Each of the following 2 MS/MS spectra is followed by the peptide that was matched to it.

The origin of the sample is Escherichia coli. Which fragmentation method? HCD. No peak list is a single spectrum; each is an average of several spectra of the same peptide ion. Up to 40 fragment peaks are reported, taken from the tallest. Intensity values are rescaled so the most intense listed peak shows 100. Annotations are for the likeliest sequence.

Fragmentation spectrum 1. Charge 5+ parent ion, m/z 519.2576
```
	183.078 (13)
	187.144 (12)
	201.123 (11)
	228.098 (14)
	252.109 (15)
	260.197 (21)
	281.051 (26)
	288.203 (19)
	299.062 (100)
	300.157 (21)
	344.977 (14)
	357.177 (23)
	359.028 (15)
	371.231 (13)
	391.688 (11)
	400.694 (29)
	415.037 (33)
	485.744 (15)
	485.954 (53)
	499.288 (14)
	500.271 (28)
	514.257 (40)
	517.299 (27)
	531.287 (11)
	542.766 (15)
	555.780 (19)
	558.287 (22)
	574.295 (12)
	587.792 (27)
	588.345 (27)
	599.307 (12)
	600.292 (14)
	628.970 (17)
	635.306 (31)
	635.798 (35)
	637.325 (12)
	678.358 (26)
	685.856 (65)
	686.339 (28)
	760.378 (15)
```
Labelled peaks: 260.197 [y2], 517.299 [y4], 252.109 [b2], 599.307 [b5], 300.157 [b5^2], 357.177 [b6^2], 400.694 [b7^2], 635.306 [b18^3], 371.231 [y3-H2O], 499.288 [y4-H2O], 500.271 [y4-NH3], 391.688 [b7-H2O^2]
Top hit: HNLPHNSLN(+0.98)FVFHGGSGSTAQEIK [fairly high]
Modifications: deamidation on N9
Calculated monoisotopic mass: 2591.2517 Da
Intensity explained: 26%
Order not shown by the fragments: H1-N2, L3-H5, L8-S18, T19-A20, Q21-E22, I23-K24

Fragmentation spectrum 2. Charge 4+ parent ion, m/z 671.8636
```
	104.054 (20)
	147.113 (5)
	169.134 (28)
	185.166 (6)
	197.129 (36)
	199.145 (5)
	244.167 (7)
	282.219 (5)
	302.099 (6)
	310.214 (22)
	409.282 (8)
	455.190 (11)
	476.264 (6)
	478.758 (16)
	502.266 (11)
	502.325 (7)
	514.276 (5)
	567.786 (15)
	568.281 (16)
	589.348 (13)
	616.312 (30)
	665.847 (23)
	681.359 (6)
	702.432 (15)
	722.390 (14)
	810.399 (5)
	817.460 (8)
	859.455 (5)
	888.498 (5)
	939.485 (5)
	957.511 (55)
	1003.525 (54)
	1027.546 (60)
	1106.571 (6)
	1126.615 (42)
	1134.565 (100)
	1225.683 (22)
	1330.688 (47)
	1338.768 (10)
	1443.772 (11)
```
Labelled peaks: 147.113 [y1], 502.325 [y4], 859.455 [y7], 478.758 [y8^2], 1027.546 [y9], 514.276 [y9^2], 1126.615 [y10], 1225.683 [y11], 1338.768 [y12], 476.264 [b5], 589.348 [b6], 702.432 [b7], 817.460 [b8], 888.498 [b9], 1003.525 [b10], 502.266 [b10^2], 939.485 [y8-NH3], 169.134 [int(PV-CO)], 197.129 [int(PV)], 199.145 [int(VV)], 302.099 [int(DAD)], 310.214 [int(PVI)], 409.282 [int(PVIV)], 455.190 [int(PNNE)], 568.281 [int(PNNEL)], 681.359 [int(PNNELL)], 104.054 [immonium M]
Top hit: HGPLALIDADM(+15.99)PVIVVAPNNELLEK [fairly high]
Modifications: oxidation on M11
Calculated monoisotopic mass: 2683.4255 Da
Intensity explained: 58%
Order not shown by the fragments: H1-A5, M11-V13, N19-E21, L22-E24